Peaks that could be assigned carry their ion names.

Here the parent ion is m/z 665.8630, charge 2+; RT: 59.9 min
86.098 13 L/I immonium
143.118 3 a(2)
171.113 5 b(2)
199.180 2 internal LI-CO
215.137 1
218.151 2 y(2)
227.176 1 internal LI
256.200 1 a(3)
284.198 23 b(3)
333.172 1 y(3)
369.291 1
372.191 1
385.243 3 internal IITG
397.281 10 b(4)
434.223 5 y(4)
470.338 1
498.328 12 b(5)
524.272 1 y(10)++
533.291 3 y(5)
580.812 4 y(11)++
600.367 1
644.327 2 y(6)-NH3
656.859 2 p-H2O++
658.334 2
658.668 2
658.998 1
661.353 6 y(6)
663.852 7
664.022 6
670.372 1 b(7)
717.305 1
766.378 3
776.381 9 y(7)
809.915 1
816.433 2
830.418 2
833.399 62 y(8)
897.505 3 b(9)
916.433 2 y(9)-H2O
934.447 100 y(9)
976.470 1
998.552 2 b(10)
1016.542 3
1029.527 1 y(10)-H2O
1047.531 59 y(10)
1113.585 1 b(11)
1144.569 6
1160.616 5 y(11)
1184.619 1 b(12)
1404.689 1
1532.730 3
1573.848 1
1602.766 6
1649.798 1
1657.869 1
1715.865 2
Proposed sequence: GLIITGDQVTDAK
ID confidence: near certain
Modified residues: none
Precursor error: -1.9 ppm
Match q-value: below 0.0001
Order not fixed by the main ion series: G1-L2

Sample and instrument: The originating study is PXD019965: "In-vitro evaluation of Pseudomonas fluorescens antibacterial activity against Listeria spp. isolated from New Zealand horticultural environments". The sample was prepared from Pseudomonas fluorescens. The protein sample was treated with trypsin for digestion. MS used: TripleTOF 6600.